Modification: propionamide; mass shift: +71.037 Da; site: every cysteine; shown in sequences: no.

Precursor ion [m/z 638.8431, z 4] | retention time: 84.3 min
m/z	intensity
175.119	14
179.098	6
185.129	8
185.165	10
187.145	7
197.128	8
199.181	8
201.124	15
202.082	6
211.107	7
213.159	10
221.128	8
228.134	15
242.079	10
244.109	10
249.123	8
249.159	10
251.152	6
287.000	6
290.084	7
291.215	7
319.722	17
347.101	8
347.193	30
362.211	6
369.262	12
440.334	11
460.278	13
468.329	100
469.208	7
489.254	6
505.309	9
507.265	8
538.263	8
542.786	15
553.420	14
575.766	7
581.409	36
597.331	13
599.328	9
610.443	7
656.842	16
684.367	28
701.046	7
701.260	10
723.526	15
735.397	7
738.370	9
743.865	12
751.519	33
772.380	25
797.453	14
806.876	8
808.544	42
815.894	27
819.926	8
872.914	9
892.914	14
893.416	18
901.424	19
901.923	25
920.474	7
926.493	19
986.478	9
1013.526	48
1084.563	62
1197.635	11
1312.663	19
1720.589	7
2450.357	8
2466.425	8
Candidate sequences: {"RVLVIGLGNSGCDIASELSHIAEK": "very strong, 99%"}
PTMs: only the fixed ones
Elemental formula: C109H186N32O36S
Monoisotopic mass: 2551.3428 Da
Precursor error: +0.2 ppm
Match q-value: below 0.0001
Neutral mass: 2551.343 Da
Order not shown by the fragments: R1-L3, A22-K24
Explained peaks: 185.13 is IA internal, 185.17 is VL-CO internal, 201.12 is LS internal, 202.08 is NS internal, 213.16 is VL internal, 228.13 is GLG internal, 251.15 is HI internal, 291.22 is b5++, 319.72 is b6++, 347.10 is GCD internal, 347.19 is y3, 369.26 is b3, 440.33 is a4, 460.28 is y4, 468.33 is b4, 505.31 is b10++, 507.27 is y9++, 542.79 is y10++, 553.42 is a5, 581.41 is b5, 597.33 is y5, 599.33 is y11++, 656.84 is y12++, 684.37 is y6, 723.53 is a7, 743.87 is y13++, 751.52 is b7, 772.38 is y14++, 797.45 is y7, 808.54 is b8, 815.89 is y15++, 872.91 is y16++, 892.91 is y17-NH3++, 893.42 is y17-NH3++ isotope, 901.42 is y17++, 901.92 is y17++ isotope, 926.49 is y8, 986.48 is y19++, 1013.53 is y9, 1084.56 is y10, 1197.64 is y11, 1312.66 is y12

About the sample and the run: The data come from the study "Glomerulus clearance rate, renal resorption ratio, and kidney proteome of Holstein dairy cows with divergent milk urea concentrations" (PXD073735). Organism of origin: Bos taurus. The sample: strain: German Holstein; material: kidney cortex and medulla; medium: total mixed ration, 15% crude protein. Enzyme: trypsin. Spectra were acquired on Q Exactive HF.